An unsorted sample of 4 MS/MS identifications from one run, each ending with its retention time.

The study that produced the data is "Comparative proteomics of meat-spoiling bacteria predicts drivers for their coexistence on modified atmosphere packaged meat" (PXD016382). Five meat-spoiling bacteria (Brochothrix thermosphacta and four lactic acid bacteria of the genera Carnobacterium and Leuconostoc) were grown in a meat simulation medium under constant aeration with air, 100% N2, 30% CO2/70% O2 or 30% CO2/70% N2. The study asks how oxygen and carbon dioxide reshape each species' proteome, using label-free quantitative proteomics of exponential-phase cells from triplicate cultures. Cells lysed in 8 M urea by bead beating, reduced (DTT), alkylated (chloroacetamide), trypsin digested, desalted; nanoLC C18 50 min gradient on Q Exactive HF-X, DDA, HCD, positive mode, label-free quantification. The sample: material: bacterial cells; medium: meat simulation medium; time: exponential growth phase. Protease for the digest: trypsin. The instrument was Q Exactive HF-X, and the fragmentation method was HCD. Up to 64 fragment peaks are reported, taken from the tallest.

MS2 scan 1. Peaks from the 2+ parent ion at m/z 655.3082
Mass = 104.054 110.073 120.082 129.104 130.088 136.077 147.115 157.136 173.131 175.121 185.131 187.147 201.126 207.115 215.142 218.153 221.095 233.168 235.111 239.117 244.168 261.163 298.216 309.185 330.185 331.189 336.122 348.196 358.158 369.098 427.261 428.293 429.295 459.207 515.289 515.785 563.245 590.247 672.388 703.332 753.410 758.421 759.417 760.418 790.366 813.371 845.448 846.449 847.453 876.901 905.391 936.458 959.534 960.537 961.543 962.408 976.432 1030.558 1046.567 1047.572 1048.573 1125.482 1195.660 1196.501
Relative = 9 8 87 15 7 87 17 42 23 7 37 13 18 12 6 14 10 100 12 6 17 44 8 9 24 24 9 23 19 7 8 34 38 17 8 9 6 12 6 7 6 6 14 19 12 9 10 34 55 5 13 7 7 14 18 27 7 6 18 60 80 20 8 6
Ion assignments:
y2+	221.10
y3+	358.16
y4+	459.21
y5+	590.25
y6+	703.33
y7+	790.37
y8+	905.39
y9+	962.41
y10+	1125.48
y10++	563.25
y11+	1196.50
b2+	185.13
b3+	348.20
b3-H2O+	330.19
a2+	157.14
internal YGD	336.12
imm M	104.05
imm H	110.07
imm Y	136.08
Leading candidate: LAYGDSLMTHAM
Probability correct: 0.99
RT: 49.7 min

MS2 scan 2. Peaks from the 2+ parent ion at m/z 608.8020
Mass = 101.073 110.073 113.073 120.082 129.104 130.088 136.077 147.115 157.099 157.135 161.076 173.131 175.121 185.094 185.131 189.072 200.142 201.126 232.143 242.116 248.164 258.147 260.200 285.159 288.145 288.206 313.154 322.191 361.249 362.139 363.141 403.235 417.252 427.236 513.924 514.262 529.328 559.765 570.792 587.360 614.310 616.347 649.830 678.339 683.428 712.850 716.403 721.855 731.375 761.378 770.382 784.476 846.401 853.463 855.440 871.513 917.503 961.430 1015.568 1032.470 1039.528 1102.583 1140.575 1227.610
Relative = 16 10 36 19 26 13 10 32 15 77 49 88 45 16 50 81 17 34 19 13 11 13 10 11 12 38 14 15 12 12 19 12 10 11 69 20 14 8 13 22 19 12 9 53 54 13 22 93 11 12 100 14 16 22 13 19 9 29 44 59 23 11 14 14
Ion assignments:
y1+	175.12
y3+	403.24
y5+	616.35
y6+	731.38
y7+	846.40
y8+	961.43
y9+	1032.47
b2+	185.13
a2+	157.14
Leading candidate: ALADDN[Deamidated]NVLDR
Probability correct: 0.95
RT: 40.0 min

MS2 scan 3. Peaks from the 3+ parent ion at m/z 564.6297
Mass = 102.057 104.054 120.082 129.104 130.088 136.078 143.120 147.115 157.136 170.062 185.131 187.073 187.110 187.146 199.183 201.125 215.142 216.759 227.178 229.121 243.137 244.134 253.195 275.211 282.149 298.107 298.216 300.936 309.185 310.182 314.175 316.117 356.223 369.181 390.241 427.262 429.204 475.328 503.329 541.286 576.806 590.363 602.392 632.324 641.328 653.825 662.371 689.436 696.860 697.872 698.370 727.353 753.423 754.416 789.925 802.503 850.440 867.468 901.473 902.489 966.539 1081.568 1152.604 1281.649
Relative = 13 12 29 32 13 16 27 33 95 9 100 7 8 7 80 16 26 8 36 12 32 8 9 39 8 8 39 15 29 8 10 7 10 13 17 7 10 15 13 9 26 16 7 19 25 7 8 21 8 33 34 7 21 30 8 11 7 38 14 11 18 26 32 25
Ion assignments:
y1+	147.12
y2+	275.21
y3+	390.24
y4+	503.33
y5+	602.39
y6+	689.44
y7+	802.50
y12++	696.86
b2+	187.07
y1-H2O+	129.10
y1-NH3+	130.09
y3-NH3++	187.11
b3-H2O+	282.15
b4-H2O+	369.18
a1+	102.06
imm M	104.05
Leading candidate: EGLSNEEMLSVLN[Deamidated]KK
Probability correct: 0.99
RT: 48.1 min

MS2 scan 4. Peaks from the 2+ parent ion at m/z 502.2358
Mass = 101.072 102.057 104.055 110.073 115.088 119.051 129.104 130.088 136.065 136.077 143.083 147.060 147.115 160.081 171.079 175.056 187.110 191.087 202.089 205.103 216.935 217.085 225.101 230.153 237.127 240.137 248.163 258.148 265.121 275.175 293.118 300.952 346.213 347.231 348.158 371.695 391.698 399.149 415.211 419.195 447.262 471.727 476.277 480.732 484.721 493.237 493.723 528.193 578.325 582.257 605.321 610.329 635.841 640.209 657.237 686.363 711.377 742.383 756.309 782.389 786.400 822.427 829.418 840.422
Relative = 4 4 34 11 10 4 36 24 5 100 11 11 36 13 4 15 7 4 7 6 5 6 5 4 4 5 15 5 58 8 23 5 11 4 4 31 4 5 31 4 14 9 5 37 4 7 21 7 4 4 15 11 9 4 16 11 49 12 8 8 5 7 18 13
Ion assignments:
y1+	147.12
y2+	248.16
y3+	347.23
y4+	476.28
y5+	605.32
y6+	742.38
y6++	371.70
y7+	829.42
y7++	415.21
b1+	175.06
b3+	399.15
b4+	528.19
b5+	657.24
b6+	756.31
y1-H2O+	129.10
y1-NH3+	130.09
y2-H2O+	230.15
a1+	147.06
precursor-NH3++	493.72
imm E	102.06
imm M	104.06
imm H	110.07
Leading candidate: [Carbamyl]-MSHEEVTK
Probability correct: 0.90
RT: 27.0 min